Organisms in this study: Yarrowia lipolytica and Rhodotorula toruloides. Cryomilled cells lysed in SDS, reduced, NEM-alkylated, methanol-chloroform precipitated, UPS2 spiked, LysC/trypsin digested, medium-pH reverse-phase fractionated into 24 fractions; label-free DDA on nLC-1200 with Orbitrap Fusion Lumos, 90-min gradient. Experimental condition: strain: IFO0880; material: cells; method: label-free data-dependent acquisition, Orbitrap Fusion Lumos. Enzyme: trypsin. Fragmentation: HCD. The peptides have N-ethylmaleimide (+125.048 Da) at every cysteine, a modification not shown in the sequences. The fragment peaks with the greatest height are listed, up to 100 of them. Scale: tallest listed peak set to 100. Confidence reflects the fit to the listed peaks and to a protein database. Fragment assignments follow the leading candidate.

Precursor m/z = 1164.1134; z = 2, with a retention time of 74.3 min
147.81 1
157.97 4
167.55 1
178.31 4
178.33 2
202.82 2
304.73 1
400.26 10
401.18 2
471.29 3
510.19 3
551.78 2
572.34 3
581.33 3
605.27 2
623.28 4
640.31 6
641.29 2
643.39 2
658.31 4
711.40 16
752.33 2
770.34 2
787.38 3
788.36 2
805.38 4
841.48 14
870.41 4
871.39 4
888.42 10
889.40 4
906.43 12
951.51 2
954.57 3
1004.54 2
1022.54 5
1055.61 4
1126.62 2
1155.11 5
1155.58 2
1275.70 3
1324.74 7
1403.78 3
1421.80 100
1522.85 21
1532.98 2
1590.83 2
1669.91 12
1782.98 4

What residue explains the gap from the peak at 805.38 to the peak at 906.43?
Subtraction gives 101.05, which matches the residue mass of threonine (T) (101.05).

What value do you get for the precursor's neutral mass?
It is 2326.212 Da, since (m/z − 1.00728) × 2 gives that value.

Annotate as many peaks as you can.
m/z 400.26: y4
m/z 401.18: b5
m/z 471.29: y5
m/z 572.34: y6
m/z 581.33: int(PPTATL)
m/z 640.31: b8-H2O
m/z 641.29: b8-NH3
m/z 658.31: b8
m/z 711.40: y15 2+
m/z 787.38: b9-H2O
m/z 788.36: b9-NH3
m/z 805.38: b9
m/z 841.48: y9
m/z 888.42: b10-H2O
m/z 889.40: b10-NH3
m/z 906.43: b10
m/z 954.57: y10
m/z 1055.61: y11
m/z 1155.11: p-H2O 2+
m/z 1324.74: y14
m/z 1403.78: y15-H2O
m/z 1421.80: y15
m/z 1522.85: y16
m/z 1669.91: y17

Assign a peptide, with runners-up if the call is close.
SNGAAGSLFTPPTATLPTATAPGVK (0.99)

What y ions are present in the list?
y4, y5, y6, y9, y10, y11, y14, y15, y16 and y17.

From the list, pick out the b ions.
b5, b8, b9 and b10.

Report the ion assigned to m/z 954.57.
m/z 954.57 is assigned as y10, that is, the last 10 residues (LPTATAPGVK), charge 1+.

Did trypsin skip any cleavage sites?
None.